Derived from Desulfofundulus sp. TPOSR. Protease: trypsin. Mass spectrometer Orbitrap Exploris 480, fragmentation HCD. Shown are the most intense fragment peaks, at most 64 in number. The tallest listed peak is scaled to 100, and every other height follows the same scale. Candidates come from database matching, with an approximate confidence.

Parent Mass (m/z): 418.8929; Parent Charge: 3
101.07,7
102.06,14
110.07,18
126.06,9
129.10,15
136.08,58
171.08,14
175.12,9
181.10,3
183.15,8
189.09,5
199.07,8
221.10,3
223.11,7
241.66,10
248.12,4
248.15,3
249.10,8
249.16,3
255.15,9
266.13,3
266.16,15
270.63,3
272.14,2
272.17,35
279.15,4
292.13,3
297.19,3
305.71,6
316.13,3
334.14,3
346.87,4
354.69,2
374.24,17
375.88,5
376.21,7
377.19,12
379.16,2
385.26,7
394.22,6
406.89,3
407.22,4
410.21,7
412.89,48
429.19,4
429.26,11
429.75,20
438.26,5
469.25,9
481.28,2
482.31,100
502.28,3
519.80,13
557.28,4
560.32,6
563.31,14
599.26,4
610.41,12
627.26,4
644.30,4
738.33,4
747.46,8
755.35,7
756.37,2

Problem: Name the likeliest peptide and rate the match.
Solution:
- ESYQHKPIPR, probability 99%

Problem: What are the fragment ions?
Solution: 101.07 immonium Q | 102.06 a1 | 110.07 immonium H | 136.08 immonium Y | 175.12 y1 | 189.09 a2 | 199.07 b2-H2O | 241.66 y4++ | 255.15 y2-NH3 | 266.13 int QH | 266.16 int HK | 272.17 y2 | 292.13 int YQ | 297.19 y5-NH3++ | 305.71 y5++ | 346.87 y8+++ | 374.24 y6++ | 375.88 y9+++ | 376.21 y9+++ iso1 | 385.26 y3 | 394.22 int QHK | 412.89 parent-H2O+++ | 429.19 int YQH | 429.75 y7-NH3++ | 438.26 y7++ | 482.31 y4 | 519.80 y8++ | 557.28 int YQHK | 563.31 y9++ | 610.41 y5 | 627.26 b5-H2O | 747.46 y6 | 755.35 b6-H2O